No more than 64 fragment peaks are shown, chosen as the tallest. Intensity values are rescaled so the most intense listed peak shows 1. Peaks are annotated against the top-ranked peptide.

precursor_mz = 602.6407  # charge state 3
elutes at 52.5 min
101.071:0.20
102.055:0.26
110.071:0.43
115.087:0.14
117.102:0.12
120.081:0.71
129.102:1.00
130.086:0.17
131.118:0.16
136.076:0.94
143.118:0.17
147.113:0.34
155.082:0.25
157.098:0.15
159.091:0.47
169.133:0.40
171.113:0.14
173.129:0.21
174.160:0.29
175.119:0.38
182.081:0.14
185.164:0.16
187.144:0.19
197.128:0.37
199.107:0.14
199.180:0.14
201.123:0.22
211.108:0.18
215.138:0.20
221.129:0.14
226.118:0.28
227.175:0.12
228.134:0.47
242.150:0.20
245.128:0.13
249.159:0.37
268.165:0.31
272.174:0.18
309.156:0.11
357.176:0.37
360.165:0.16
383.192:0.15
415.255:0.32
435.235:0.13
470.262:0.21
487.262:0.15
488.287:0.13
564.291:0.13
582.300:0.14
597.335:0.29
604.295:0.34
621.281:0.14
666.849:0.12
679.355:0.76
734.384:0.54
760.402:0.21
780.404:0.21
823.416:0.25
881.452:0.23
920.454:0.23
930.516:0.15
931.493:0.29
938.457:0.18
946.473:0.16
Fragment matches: 175.119 y1, 272.174 y2, 435.235 y3, 582.300 y4, 679.355 y5, 780.404 y6, 881.452 y7, 228.134 b2, 357.176 b3, 470.262 b4, 564.291 y4-H2O, 211.108 b2-NH3, 101.071 imm(Q), 102.055 imm(E), 120.081 imm(F), 136.076 imm(Y)
Proposed sequence: VQEIPQTETTPFYPR
Assignment confidence: confident
PTMs: none; Chemical formula: C82H124N20O26; Precursor mass error: +0.4 ppm; Matched intensity: 32%; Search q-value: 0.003; Observed mass: 1804.900 Da

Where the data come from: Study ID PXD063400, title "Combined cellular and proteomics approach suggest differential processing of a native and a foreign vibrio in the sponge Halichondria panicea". Sample details: organism: Halichondria panicea; material: dissociated sponge cells. Peptides were produced with trypsin as the protease. Instrument = Q Exactive Plus; fragmentation = HCD.